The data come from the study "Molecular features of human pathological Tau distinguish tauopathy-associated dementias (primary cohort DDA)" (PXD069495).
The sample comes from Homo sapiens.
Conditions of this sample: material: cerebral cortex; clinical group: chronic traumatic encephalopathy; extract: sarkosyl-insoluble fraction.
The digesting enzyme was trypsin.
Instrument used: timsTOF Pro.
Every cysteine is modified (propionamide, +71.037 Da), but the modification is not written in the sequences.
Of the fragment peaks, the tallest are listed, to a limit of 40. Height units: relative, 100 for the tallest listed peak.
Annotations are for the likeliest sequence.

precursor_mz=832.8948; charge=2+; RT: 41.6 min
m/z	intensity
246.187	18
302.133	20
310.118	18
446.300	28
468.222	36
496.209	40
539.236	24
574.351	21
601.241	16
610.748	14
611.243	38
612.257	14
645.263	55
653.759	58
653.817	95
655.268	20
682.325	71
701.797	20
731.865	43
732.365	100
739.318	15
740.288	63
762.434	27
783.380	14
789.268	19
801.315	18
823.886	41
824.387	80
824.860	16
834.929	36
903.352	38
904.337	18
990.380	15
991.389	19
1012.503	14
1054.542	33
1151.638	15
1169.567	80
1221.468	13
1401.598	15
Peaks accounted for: [(446.300, "y4"), (574.351, "y5"), (762.434, "y7"), (1054.542, "y9"), (1169.567, "y10"), (653.817, "y11^2"), (682.325, "y12^2"), (731.865, "y13^2"), (302.133, "b3"), (496.209, "b5"), (611.243, "b6"), (740.288, "b7"), (903.352, "b8"), (990.380, "b9"), (653.759, "b12^2"), (601.241, "b11-18^2"), (1401.598, "b13-18"), (701.797, "b13-17^2"), (468.222, "a5"), (823.886, "p-18^2"), (824.387, "p-17^2")]
Peptide matches:
  SDVGHDEYSTQSLVK - 99%
Modified residues: none | Molecular formula: C70H109N19O28 | Matched intensity: 66% | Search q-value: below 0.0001 | Precursor neutral mass: 1663.775 Da | Cleavage: one end was not made by the enzyme | Order not shown by the fragments: S1-D2, L13-K15